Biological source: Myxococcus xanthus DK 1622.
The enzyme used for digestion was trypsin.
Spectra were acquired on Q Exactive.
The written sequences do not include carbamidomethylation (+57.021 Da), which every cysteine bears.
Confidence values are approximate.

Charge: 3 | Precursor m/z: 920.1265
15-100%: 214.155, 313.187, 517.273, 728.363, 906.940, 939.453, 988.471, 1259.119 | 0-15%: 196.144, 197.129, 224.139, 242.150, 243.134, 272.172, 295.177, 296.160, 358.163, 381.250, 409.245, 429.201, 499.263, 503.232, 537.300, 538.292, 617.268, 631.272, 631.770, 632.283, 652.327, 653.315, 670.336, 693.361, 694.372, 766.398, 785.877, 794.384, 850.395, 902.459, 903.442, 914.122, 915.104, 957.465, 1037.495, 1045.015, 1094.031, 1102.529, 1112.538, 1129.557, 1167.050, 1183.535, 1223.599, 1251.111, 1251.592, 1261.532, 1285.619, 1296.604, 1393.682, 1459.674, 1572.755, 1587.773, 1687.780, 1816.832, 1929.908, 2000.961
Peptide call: QIALEDLYLEDPSTGRPVEDPSTGR (secure)
PTMs: none
Calculated monoisotopic mass: 2757.3457 Da
Precursor error: +4.3 ppm
Matched intensity: 74%
Bond coverage: 12 of 24
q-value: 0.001
Source protein: Uncharacterized protein (MXAN_2365, Q1D9T8)
Location: 195-219
Organism: Myxococcus xanthus
Fragment annotation:
197.129: int PV
214.155: a2
224.139: b2-H2O
242.150: b2
243.134: int LE
295.177: b3-H2O
296.160: b3-NH3
313.187: b3
358.163: int LED
409.245: b4-NH3
429.201: int ALED
499.263: y5-H2O
517.273: y5
537.300: b5-H2O
538.292: b5-NH3
652.327: b6-H2O
653.315: b6-NH3
670.336: b6
728.363: y14++
766.398: b7-NH3
785.877: y15++
850.395: y16++
906.940: y17++
914.122: precursor-H2O+++
939.453: y9-H2O
957.465: y9
988.471: y18++
1045.015: y19++
1102.529: y20++
1112.538: b20-H2O++
1167.050: y21++
1223.599: y22++
1259.119: y23++